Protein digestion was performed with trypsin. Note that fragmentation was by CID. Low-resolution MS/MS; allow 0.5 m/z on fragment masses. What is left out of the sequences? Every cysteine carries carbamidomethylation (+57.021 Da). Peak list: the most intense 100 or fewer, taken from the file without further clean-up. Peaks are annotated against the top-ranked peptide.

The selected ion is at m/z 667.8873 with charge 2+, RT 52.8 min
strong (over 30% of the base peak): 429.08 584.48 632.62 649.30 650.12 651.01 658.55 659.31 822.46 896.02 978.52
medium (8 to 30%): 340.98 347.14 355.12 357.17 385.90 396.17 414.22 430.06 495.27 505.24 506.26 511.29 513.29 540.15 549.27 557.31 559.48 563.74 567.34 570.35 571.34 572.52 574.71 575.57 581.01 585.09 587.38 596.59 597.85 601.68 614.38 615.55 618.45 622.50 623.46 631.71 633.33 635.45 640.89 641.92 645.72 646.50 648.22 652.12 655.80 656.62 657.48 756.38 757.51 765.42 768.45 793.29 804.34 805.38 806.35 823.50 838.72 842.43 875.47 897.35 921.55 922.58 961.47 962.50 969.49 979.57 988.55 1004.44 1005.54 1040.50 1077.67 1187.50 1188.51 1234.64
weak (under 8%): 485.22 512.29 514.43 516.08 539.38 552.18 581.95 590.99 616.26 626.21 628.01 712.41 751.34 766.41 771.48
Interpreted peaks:
  347.14 y3
  567.34 y5
  765.42 y7
  822.46 y8
  921.55 y9
  978.52 y10
  1077.67 y11
  539.38 y11^2+
  618.45 y13^2+
  357.17 b4
  414.22 b5
  513.29 b6
  570.35 b7
  768.45 b9
  988.55 b11
  549.27 y5-18
  396.17 b5-18
  495.27 b6-18
  552.18 b7-18
  485.22 a6
  658.55 p-18^2+
  514.43 b6 13C
  766.41 y7 13C
  823.50 y8 13C
  922.58 y9 13C
  979.57 y10 13C
Shortlist:
1. VSAVGVGVVYGSIK - 0.99
PTMs: none | Formula: C61H103N15O18 | Calculated mass: 1333.7606 Da | Error: -0.4 ppm | Matched intensity: 34% | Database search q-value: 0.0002 | Precursor neutral mass: 1333.760 Da